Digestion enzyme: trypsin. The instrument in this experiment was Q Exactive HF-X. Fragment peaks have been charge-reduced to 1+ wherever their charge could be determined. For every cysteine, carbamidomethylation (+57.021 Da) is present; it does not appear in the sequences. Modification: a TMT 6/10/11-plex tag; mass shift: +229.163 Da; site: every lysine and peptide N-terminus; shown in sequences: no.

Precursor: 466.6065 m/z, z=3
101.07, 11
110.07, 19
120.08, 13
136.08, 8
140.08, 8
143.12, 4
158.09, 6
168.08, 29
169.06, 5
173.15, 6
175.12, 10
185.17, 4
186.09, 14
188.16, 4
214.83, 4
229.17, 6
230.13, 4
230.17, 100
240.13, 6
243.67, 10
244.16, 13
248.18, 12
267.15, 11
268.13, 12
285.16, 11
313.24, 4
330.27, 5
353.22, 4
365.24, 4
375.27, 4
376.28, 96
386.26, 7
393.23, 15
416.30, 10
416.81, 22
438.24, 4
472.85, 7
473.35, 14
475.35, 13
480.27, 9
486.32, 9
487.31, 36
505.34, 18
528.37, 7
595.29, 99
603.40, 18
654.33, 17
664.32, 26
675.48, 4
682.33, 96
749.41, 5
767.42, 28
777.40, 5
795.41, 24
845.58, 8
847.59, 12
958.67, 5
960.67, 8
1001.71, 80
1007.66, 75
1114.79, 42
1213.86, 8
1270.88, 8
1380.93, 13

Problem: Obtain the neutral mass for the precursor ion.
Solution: Computed: 1396.798 Da. Method: (m/z − 1.00728) × 3.

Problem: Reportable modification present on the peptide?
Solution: No, none to report.

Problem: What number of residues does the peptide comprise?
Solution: Residues: 8.

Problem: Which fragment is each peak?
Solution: 376.28 -> y1 +K | 603.40 -> y3 +VQ | 393.23 -> b1 +Y | 480.27 -> b2 +S | 595.29 -> b3 +D | 682.33 -> b4 +S | 795.41 -> b5 +L | 486.32 -> y2-H2O | 487.31 -> y2-NH3 | 244.16 -> y2-NH3++ | 664.32 -> b4-H2O | 777.40 -> b5-H2O | 365.24 -> a1 | 654.33 -> a4 | 767.42 -> a5 | 101.07 -> Q immonium | 136.08 -> Y immonium | 230.17 -> tag ion

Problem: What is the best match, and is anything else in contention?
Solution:
1) YSDSLVQK: confident, 98%